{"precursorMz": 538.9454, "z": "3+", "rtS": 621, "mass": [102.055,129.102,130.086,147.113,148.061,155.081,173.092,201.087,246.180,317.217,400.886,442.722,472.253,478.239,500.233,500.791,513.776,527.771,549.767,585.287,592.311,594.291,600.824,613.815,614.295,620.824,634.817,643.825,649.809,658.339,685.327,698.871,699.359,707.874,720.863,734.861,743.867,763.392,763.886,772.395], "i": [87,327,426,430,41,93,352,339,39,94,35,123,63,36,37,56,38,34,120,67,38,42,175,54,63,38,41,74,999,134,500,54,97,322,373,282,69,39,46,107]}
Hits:
1) AEVDAEQRRGADAVK	high
Formula: C65H111N23O25 | Calculated monoisotopic mass: 1613.8121 Da | Share of listed intensity explained: 78%
Assignments:
mz,ion
649.809,b12(2+)
685.327,b13(2+)
147.113,y1
130.086,y1-NH3
173.092,a2
201.087,b2
129.102,y1-H2O
707.874,y13(2+)
734.861,b14(2+)
600.824,y11(2+)
658.339,y12(2+)
772.395,y14(2+)
699.359,y13-NH3(2+)
317.217,y3
102.055,imm E
472.253,y13(3+)
500.791,y9(2+)
698.871,y13-H2O(2+)
763.886,y14-NH3(2+)
763.392,y14-H2O(2+)
246.180,y2
592.311,y11-NH3(2+)

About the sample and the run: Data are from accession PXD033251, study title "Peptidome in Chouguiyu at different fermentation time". Origin (species): Siniperca chuatsi. Recorded for this sample: material: fermented fish (Chouguiyu); treatment: spontaneous fermentation; time: 8 days fermentation; extract: peptide extract (0.01 M HCl, ethanol deproteinised). Take into account that no protease digestion was applied to these peptides. The instrument was Q Exactive HF, and the fragmentation method was HCD.